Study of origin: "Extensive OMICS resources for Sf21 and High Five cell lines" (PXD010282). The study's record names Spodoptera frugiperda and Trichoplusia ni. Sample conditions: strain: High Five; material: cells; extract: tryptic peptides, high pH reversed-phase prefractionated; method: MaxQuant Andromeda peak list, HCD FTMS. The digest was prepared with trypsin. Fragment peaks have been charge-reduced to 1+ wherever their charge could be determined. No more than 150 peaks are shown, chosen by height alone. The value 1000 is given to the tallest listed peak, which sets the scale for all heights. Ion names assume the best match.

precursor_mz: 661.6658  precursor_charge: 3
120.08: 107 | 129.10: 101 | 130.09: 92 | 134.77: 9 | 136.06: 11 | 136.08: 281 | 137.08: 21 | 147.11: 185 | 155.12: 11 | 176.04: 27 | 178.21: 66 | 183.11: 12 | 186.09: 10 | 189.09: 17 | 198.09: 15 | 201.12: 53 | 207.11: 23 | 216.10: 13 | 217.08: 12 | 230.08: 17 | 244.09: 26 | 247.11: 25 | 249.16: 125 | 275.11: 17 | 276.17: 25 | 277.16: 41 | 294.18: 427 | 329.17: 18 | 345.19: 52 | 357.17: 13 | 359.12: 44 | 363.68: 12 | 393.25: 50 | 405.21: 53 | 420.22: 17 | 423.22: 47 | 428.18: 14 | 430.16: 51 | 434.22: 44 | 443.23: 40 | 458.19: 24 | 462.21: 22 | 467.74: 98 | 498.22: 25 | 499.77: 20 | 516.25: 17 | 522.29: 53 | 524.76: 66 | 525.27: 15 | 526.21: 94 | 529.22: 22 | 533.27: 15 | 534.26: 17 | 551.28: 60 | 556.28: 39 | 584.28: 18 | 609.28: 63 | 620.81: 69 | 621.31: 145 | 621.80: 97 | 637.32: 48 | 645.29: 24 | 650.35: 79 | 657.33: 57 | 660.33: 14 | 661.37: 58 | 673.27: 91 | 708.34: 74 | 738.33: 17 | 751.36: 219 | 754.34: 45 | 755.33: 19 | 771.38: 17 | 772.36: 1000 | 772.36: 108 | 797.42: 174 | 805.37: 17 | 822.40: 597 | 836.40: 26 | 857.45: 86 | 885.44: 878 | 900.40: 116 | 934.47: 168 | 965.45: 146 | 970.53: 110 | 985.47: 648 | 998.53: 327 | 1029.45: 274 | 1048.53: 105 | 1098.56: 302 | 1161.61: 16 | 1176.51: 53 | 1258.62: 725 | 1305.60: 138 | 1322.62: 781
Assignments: 147.11 y1 +K, 294.18 y2 +F, 393.25 y3 +V, 522.29 y4 +E, 637.32 y5 +D, 751.36 y6 +N, 822.40 y7 +A, 985.47 y8 +Y, 1098.56 y9 +L, 771.38 y13^2+, 189.09 b2 +TS, 345.19 b3 +R, 556.28 b5 +PN, 657.33 b6 +T, 329.17 b6^2+, 772.36 b7 +N(+0.98), 885.44 b8 +I, 443.23 b8^2+, 998.53 b9 +L, 499.77 b9^2+, 1161.61 b10 +Y, 129.10 y1-H2O, 130.09 y1-NH3, 276.17 y2-H2O, 277.16 y2-NH3, 805.37 y7-NH3, 754.34 b7-H2O, 755.33 b7-NH3, 434.22 b8-H2O^2+, 836.40 b15-H2O^2+, 857.45 a8, 186.09 int AN, 198.09 int NT-H2O, 216.10 int NT, 217.08 int TN(+0.98), 230.08 int ND, 359.12 int NDE, 428.18 int PNTN(+0.98), 430.16 int ANDE, 458.19 int NDEV, 120.08 immonium F, 136.08 immonium Y, 137.08 immonium Y 13C
Proposed peptide: TSRPNTN(+0.98)ILYANDEVFK
ID confidence: 98%
PTMs: deamidation on N7; Formula: C87H135N23O30; Error: +0.5 ppm; Explained intensity: 57%; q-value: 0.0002; Protein: transketolase (LOC113499721, A0A7E5W6G7); Location: 472-488; Organism: Trichoplusia ni; Order not fixed by the main ion series: T1-S2